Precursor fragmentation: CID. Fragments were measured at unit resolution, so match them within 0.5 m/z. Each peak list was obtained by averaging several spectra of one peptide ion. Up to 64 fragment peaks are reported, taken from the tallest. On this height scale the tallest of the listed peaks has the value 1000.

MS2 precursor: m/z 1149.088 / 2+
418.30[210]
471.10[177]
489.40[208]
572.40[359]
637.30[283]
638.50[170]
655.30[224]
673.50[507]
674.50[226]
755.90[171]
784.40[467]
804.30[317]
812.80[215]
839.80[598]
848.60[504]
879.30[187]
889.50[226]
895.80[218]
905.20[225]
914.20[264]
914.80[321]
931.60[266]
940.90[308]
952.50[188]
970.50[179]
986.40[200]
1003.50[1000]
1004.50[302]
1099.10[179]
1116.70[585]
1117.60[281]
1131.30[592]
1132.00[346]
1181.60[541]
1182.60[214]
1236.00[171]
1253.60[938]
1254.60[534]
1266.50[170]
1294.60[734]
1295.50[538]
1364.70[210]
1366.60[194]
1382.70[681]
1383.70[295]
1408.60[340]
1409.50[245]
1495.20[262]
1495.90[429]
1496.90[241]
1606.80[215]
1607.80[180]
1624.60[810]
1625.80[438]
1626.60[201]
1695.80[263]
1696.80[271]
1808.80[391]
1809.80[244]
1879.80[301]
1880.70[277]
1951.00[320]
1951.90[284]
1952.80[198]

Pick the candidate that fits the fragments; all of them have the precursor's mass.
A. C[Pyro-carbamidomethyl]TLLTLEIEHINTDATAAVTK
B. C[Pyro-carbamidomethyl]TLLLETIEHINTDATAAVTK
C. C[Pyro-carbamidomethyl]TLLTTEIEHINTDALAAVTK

Answer: C

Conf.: 99%
Ion assignments: {"y10": 1003.50, "y12": 1253.60, "b14 or y15": 1624.60, "b11": 1294.60, "y13": 1382.70, "y11": 1116.70, "b10": 1181.60, "b11 13C": 1295.50, "y12 13C": 1254.60, "y7": 673.50, "b15^2": 848.60, "b7-18": 784.40, "y14": 1495.90, "b16": 1808.80, "b5": 572.40, "b12": 1408.60, "b18": 1951.00, "y10 13C": 1004.50, "b17": 1879.80, "y13 13C": 1383.70, "b18 13C": 1951.90, "y11 13C": 1117.60, "b17 13C": 1880.70, "b15 13C": 1696.80, "y17^2": 914.20, "b15": 1695.80, "b12 13C": 1409.50, "b16 13C": 1809.80, "y14 13C": 1496.90, "y9": 889.50, "y7 13C": 674.50, "b16^2 or y17-18^2": 905.20, "b6-18": 655.30, "y15^2 or b14^2": 812.80, "b14-18 or y15-18": 1606.80, "b10 13C": 1182.60, "y4": 418.30, "y13-18": 1364.70, "y5": 489.40, "y10-17": 986.40, "y18^2": 970.50, "b4": 471.10}